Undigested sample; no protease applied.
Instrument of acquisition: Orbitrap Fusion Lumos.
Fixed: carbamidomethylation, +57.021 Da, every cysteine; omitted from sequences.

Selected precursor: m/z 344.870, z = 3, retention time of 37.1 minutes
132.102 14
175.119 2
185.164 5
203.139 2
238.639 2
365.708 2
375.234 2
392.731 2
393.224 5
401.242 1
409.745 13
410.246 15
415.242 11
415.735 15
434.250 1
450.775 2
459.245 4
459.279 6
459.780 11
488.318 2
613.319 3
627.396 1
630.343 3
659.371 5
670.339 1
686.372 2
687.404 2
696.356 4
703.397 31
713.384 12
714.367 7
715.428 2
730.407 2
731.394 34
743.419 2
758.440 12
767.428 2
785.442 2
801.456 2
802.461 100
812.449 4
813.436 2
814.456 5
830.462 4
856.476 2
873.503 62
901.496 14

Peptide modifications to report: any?
No, none to report.

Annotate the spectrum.
mz,ion
132.102,y1
203.139,y2
238.639,b3++
630.343,b5
731.394,b6
830.462,b7
415.735,b7++
901.496,b8
459.245,b3-NH3
613.319,b5-NH3
713.384,b6-H2O
714.367,b6-NH3
812.449,b7-H2O
813.436,b7-NH3
703.397,a6
802.461,a7
873.503,a8

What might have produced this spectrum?
RYRPGTVAL
Confidence: high

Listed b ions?
b3, b5, b6, b7 and b8.

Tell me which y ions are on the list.
y1 and y2.

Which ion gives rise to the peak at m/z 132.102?
Identity of m/z 132.102: y1 - the last residue (L), charge 1+.